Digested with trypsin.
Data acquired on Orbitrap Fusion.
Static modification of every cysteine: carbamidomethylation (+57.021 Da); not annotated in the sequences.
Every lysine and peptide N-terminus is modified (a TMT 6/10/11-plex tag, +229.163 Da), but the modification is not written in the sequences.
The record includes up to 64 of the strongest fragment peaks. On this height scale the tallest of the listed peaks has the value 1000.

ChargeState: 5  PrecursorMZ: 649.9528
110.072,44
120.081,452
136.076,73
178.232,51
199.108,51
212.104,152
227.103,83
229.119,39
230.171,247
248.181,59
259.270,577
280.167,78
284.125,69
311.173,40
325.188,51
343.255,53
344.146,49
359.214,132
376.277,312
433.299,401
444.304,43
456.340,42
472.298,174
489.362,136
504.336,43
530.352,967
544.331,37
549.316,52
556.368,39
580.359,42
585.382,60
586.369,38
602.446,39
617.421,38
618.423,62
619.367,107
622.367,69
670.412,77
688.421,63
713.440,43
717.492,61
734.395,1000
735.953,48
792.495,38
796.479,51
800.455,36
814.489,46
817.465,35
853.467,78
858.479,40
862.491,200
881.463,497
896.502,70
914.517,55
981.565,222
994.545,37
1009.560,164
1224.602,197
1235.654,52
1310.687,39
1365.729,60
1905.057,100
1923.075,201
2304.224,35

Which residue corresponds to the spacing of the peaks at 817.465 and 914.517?
With a residue mass of 97.053, proline (P) matches the gap of 97.052.

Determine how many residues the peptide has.
Residues: 25.

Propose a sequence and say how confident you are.
EIFDFIDDVPNLVRPANFPEGTPGK
Est. probability: 0.99
Runners-up: n/a

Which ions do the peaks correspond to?
376.277 y1 +K; 433.299 y2 +G; 530.352 y3 +P; 688.421 y5 +GT; 817.465 y6 +E; 914.517 y7 +P; 1923.075 y16; 359.214 b1 +E; 472.298 b2 +I; 619.367 b3 +F; 734.395 b4 +D; 881.463 b5 +F; 994.545 b6 +I; 1224.602 b8 +DD; 670.412 y5-H2O; 896.502 y7-H2O; 1905.057 y16-H2O; 444.304 a2; 853.467 a5; 199.108 internal-TP; 212.104 internal-PN; 227.103 internal-PE; 229.119 internal-ID; 284.125 internal-PEG; 311.173 internal-VPN; 325.188 internal-PNL; 344.146 internal-IDD; 580.359 internal-PNLVR; 120.081 imm(F); 230.171 tag ion

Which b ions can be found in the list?
b1, b2, b3, b4, b5, b6 and b8.

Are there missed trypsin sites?
None were missed.

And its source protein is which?
2',3'-cyclic-nucleotide 2'-phosphodiesterase (ymdB, O31775), residues 74 to 98.